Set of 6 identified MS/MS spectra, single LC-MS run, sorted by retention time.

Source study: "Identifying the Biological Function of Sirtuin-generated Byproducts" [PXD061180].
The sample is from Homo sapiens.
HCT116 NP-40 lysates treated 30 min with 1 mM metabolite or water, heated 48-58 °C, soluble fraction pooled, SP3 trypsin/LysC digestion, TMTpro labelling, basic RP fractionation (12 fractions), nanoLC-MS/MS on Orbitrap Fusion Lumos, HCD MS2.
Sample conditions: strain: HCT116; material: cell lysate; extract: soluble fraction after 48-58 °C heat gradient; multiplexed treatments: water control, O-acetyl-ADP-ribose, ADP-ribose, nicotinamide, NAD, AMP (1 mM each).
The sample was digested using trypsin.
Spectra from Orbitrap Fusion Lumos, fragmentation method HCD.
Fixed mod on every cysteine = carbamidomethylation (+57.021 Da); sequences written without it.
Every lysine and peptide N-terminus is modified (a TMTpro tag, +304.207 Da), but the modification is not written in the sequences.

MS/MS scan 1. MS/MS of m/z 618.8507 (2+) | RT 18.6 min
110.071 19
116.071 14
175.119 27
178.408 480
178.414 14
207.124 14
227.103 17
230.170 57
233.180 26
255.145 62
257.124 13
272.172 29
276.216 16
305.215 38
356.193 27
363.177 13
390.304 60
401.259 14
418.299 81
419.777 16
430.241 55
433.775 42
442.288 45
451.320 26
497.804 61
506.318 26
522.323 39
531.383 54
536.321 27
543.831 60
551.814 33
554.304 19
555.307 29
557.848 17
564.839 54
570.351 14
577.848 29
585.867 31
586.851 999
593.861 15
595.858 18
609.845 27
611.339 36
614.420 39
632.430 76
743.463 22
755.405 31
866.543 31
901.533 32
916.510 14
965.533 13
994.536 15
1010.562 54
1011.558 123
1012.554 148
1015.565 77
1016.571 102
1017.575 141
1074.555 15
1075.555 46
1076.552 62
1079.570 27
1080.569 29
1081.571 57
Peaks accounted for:
* 586.851 = p-CH4SO^2
* 418.299 = b1
* 255.145 = y2-NH3
* 390.304 = a1
* 430.241 = y4
* 531.383 = b2
* 614.420 = b3-CH4SO
* 305.215 = intact tag
* 901.533 = b6-CH4SO
* 755.405 = y7-CH4SO
* 272.172 = y2
* 175.119 = y1
* 356.193 = y3-NH3
* 609.845 = p-H2O^2
* 743.463 = b4-CH4SO
* 965.533 = b6
Ranking:
* ILM[+15.9949]EGTPR (90%)

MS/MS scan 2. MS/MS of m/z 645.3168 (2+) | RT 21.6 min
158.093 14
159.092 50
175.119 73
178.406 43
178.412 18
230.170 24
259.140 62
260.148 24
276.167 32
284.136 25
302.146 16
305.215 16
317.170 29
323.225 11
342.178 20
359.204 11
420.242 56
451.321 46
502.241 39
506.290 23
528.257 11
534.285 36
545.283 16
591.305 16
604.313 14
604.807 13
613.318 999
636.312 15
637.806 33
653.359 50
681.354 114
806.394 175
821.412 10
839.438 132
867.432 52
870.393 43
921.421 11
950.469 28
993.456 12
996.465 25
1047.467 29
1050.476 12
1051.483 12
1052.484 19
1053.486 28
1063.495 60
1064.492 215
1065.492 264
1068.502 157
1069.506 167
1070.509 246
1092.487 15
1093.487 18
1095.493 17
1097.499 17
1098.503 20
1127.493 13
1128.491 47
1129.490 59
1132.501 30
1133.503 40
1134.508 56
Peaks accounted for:
* 613.318 = p-CH4SO^2
* 806.394 = y6-CH4SO
* 839.438 = a4
* 681.354 = b3
* 175.119 = y1
* 259.140 = y2-NH3
* 420.242 = b1
* 867.432 = b4
* 653.359 = a3
* 159.092 = imm W
* 870.393 = y6
* 534.285 = b2
* 276.167 = y2
* 950.469 = b5-CH4SO
* 996.465 = b5-H2O
* 506.290 = a2
* 1098.503 = b6-H2O M+1
* 1097.499 = b6-H2O
* 545.283 = y4-CH4SO
* 305.215 = intact tag
* 636.312 = p-H2O^2
* 158.093 = y1-NH3
* 359.204 = y3-CH4SO
Ranking:
* DNFWM[+15.9949]TR (99%)

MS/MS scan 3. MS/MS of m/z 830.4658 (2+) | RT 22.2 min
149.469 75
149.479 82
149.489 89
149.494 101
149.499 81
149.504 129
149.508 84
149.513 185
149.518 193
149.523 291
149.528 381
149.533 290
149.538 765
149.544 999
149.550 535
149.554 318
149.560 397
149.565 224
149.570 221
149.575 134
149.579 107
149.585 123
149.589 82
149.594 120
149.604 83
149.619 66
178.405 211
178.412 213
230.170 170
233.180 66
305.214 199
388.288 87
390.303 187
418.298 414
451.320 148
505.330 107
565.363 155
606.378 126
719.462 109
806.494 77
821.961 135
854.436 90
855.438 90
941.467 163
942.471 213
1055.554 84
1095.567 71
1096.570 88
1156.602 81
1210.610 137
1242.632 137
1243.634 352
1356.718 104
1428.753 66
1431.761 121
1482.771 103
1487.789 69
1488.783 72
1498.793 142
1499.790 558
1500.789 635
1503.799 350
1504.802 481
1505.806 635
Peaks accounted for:
* 418.298 = b1
* 305.214 = intact tag
* 390.303 = a1
* 941.467 = y5
* 565.363 = y2
* 451.320 = y1
* 1242.632 = y8
* 606.378 = b3
* 719.462 = b4
* 505.330 = b2
* 855.438 = y4 M+1
* 854.436 = y4
* 1096.570 = b7 M+1
* 806.494 = b5
* 1095.567 = b7
Ranking:
* ISTLSCENK (90%)

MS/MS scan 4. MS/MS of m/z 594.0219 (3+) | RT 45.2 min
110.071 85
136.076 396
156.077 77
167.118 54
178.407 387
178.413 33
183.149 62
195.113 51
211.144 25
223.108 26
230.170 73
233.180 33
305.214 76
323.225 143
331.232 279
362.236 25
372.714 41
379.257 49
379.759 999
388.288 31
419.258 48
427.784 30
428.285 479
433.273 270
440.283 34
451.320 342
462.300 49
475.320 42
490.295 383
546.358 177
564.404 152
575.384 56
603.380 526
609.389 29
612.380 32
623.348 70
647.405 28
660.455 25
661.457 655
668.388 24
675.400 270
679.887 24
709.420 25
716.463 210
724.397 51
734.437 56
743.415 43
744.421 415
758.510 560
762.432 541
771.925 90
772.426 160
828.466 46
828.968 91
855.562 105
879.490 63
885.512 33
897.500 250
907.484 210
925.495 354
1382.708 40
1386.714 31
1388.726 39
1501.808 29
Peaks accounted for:
* 379.759 = y4^2
* 661.457 = y3
* 758.510 = y4
* 762.432 = b4
* 428.285 = y5^2
* 744.421 = b4-H2O
* 136.076 = imm Y
* 925.495 = b5
* 451.320 = y1
* 331.232 = y3^2
* 675.400 = b3
* 433.273 = b1
* 897.500 = a5
* 907.484 = b5-H2O
* 546.358 = b2
* 564.404 = y2
* 855.562 = y5
* 305.214 = intact tag
* 183.149 = PL-CO internal
* 734.437 = a4
* 167.118 = PP-CO internal
* 195.113 = PP internal
* 647.405 = a3
* 211.144 = PL internal
Ranking:
* QLESYPPPLK (99%)

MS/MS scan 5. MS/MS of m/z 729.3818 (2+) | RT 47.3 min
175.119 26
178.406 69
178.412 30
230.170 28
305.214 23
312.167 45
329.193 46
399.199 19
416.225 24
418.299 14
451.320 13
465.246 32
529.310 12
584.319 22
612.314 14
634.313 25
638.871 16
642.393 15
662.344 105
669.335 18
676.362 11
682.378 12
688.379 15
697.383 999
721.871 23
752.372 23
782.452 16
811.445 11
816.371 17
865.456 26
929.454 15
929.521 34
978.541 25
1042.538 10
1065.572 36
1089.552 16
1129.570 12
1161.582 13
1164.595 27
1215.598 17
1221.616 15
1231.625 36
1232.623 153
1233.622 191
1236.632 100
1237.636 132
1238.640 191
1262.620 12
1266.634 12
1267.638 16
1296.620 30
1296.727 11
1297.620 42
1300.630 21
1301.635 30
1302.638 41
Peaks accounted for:
* 697.383 = p-CH4SO^2
* 329.193 = y3
* 312.167 = y3-NH3
* 1065.572 = b7-CH4SO
* 929.521 = y9-CH4SO
* 465.246 = b1
* 175.119 = y1
* 865.456 = b5-CH4SO
* 978.541 = b6-CH4SO
* 416.225 = y4
* 305.214 = intact tag
* 752.372 = b4-CH4SO
* 584.319 = a2
* 399.199 = y4-NH3
* 669.335 = b3
* 816.371 = b4
* 782.452 = y8-CH4SO
* 929.454 = b5
* 642.393 = y6
* 612.314 = b2
* 529.310 = y5
* 1129.570 = b7
* 1042.538 = b6
Ranking:
* CFGM[+15.9949]LLSPGR (90%)

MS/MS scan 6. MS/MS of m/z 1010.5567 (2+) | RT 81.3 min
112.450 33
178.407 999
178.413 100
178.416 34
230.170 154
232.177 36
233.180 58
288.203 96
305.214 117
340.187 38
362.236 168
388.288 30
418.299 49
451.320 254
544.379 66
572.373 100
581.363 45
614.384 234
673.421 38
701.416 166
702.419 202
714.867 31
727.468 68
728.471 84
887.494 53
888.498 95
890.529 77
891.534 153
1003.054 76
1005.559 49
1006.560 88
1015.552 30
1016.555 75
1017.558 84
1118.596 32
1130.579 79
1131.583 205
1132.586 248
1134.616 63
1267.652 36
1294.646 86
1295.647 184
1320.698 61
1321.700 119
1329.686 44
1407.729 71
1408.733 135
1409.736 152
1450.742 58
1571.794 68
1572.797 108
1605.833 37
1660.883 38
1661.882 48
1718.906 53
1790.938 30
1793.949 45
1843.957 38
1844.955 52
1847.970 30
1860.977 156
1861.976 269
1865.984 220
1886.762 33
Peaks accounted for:
* 451.320 = y1
* 614.384 = y2
* 362.236 = b1
* 701.416 = b4
* 305.214 = intact tag
* 572.373 = b3
* 1130.579 = b7
* 890.529 = y4
* 727.468 = y3
* 544.379 = a3
* 887.494 = b5
* 1005.559 = y5
* 673.421 = a4
* 1015.552 = b6
Ranking:
* GPLEWQDYIYK (99%)